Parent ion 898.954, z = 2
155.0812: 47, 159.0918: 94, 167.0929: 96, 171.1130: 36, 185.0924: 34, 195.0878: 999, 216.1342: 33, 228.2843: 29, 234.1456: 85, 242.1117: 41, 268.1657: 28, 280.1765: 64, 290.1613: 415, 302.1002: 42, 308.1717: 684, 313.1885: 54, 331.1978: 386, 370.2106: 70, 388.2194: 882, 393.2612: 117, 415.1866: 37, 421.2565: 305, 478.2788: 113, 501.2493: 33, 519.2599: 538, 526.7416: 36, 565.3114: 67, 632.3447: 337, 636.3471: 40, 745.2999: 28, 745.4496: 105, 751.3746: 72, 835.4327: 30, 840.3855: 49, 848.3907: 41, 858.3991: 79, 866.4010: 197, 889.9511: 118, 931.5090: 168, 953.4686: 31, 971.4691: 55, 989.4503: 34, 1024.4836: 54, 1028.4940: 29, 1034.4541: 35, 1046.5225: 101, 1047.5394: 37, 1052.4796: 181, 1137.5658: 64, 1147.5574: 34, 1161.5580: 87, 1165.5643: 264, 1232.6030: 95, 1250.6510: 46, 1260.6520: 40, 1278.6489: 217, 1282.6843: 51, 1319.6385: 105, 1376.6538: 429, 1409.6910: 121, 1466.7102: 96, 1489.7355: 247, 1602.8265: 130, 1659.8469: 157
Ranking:
1. HGLLGSADDWLLMGPSK [0.99]
PTMs: none | Calculated monoisotopic mass: 1795.8927 Da | Intensity explained: 91% | Bond coverage: 15 of 16 | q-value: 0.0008 | Cleavage: one end was not made by the enzyme | Residues whose order the peaks leave open: S16-K17
Marked peaks: 155.0812 GP internal | 159.0918 imm(W) | 167.0929 a2+ | 171.1130 GL internal | 185.0924 PS internal | 195.0878 b2+ | 216.1342 y2-H2O+ | 234.1456 y2+ | 242.1117 GPS internal | 280.1765 a3+ | 290.1613 b3-H2O+ | 302.1002 ADD internal | 308.1717 b3+ | 313.1885 y3-H2O+ | 331.1978 y3+ | 370.2106 y4-H2O+ | 388.2194 y4+ | 393.2612 a4+ | 421.2565 b4+ | 478.2788 b5+ | 501.2493 y5-H2O+ | 519.2599 y5+ | 526.7416 b10++ | 565.3114 b6+ | 632.3447 y6+ | 636.3471 b7+ | 751.3746 b8+ | 848.3907 b9-H2O+ | 866.4010 b9+ | 889.9511 p-H2O++ | 931.5090 y8+ | 1024.4836 a10+ | 1052.4796 b10+ | 1137.5658 a11+ | 1147.5574 b11-H2O+ | 1161.5580 y10+ | 1165.5643 b11+ | 1232.6030 y11+ | 1250.6510 a12+ | 1278.6489 b12+ | 1319.6385 y12+ | 1376.6538 y13+ | 1409.6910 b13+ | 1466.7102 b14+ | 1489.7355 y14+ | 1602.8265 y15+ | 1659.8469 y16+

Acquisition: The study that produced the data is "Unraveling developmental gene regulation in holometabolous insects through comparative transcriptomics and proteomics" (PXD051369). Derived from Bombyx mori. Sample details: material: whole animal; time: egg, freshly laid (white); stage: egg. Digestion protease: trypsin. MS/MS on Orbitrap Exploris 480, fragmentation by HCD.